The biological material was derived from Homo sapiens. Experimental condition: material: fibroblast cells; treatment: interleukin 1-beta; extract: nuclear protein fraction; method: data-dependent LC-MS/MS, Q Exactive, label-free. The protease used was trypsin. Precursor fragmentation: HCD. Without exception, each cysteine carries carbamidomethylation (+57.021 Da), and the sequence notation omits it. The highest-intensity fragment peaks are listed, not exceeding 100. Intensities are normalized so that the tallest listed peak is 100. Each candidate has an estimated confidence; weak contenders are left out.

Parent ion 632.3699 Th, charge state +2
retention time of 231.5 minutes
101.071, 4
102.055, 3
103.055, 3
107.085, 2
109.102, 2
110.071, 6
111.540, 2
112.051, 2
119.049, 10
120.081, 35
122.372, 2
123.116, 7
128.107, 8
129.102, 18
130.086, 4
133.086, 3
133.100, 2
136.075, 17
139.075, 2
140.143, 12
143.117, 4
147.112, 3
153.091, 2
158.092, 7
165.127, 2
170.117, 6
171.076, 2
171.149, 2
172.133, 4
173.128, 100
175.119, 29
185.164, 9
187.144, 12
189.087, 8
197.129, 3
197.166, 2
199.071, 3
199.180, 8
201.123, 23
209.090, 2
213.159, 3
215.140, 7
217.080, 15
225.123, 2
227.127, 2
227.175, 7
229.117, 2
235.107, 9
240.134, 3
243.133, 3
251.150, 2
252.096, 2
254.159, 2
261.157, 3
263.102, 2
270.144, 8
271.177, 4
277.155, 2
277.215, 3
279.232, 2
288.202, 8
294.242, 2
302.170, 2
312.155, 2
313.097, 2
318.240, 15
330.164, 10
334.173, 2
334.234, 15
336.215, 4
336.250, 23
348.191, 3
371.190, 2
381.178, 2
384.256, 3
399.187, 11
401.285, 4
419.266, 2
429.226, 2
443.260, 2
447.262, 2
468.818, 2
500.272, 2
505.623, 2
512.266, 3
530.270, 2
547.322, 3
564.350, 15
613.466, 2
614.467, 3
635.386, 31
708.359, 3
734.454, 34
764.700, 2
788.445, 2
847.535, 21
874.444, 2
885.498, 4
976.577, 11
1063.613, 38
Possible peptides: {"SISELVAYLLR": 0.99}
Modifications: none
Error: +1.4 ppm
Bond coverage: 9 of 10
From protein: KATNB1-like protein 1 (KATNBL1, Q9H079)
Location: 176-186
Measured neutral mass: 1262.725 Da
Peak annotations:
- 173.128: a2
- 1063.613: y9
- 734.454: y6
- 635.386: y5
- 175.119: y1
- 201.123: b2
- 847.535: y7
- 136.075: imm(Y)
- 217.080: internal SE
- 564.350: y4
- 399.187: b4-H2O
- 976.577: y8
- 330.164: internal ISE
- 185.164: internal LV-CO
- 235.107: internal AY
- 189.087: internal SE-CO
- 270.144: b3-H2O
- 288.202: y2
- 199.180: internal LL-CO
- 215.140: internal EL-CO
- 158.092: y1-NH3
- 227.175: internal LL
- 271.177: y2-NH3
- 401.285: y3
- 199.071: internal SE-H2O
- 243.133: internal EL
- 512.266: b5-H2O
- 102.055: imm(E)
- 384.256: y3-NH3
- 348.191: internal AYL
- 213.159: internal LV
- 547.322: y4-NH3
- 312.155: internal ISE-H2O
- 225.123: internal EL-H2O
- 334.173: internal VAY
- 447.262: internal LVAY
- 277.155: internal YL